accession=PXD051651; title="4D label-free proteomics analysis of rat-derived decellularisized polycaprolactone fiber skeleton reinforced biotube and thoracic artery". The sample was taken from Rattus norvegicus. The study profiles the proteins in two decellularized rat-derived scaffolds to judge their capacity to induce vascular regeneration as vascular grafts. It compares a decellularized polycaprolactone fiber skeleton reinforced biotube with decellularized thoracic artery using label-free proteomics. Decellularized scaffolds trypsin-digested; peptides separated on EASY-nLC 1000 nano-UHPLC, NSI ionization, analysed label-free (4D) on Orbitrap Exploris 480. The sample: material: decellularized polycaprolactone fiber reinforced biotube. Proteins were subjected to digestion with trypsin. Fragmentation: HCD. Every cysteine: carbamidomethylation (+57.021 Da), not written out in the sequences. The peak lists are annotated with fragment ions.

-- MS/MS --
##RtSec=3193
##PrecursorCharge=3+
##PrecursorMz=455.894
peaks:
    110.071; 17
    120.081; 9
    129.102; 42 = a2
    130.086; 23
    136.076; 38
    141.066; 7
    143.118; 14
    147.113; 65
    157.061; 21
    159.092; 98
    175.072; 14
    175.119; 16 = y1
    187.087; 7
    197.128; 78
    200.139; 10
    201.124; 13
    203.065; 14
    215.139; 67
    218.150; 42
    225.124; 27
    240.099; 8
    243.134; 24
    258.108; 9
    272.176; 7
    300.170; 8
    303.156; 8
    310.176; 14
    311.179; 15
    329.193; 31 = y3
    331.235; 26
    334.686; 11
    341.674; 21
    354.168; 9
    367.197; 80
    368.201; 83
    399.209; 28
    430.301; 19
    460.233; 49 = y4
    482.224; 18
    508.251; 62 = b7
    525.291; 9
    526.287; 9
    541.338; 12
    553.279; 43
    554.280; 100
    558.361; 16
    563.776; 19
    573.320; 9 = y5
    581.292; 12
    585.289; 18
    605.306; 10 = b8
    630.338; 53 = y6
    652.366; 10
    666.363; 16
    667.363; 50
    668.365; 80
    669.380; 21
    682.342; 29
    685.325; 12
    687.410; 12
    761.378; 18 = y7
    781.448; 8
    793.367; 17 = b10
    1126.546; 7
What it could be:
- GVS[Dehydrated]AGPGPMGLMGPR - 75%
Neutral mass: 1364.660 Da